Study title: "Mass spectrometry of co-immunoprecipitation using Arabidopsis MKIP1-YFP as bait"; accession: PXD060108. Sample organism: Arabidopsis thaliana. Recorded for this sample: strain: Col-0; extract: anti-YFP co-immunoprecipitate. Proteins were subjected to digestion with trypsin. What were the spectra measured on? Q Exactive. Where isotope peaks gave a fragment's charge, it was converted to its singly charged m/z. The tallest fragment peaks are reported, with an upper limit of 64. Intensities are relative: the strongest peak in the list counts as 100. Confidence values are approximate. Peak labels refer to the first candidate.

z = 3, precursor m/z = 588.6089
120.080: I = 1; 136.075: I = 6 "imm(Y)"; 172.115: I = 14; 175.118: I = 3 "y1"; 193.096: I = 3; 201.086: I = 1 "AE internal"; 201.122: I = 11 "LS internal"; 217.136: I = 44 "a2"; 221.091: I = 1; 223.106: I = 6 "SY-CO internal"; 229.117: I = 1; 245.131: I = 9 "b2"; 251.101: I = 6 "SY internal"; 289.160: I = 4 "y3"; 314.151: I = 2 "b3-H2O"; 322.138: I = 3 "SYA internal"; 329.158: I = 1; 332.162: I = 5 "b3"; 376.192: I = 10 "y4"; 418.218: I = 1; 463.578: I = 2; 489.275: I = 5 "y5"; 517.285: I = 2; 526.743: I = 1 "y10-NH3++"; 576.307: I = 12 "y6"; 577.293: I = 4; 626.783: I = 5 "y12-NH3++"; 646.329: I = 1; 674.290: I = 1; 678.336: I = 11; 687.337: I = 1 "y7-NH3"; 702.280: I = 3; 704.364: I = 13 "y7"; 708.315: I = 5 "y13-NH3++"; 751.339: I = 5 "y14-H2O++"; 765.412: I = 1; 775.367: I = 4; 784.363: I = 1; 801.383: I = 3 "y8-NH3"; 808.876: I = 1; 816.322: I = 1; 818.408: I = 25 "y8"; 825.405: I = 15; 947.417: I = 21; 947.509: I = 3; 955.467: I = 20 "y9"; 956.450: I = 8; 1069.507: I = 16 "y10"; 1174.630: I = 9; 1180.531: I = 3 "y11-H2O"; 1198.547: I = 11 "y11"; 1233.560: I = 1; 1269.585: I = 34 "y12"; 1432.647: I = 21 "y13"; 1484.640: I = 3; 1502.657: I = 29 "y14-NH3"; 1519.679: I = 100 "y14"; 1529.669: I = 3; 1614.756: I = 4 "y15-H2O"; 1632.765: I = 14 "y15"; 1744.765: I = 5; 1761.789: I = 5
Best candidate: MLSYAENHNQSISGGR
How sure: 0.99
Elemental formula: C72H114N24O26S
Monoisotopic mass: 1762.8057 Da
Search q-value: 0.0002
Measured neutral mass: 1762.805 Da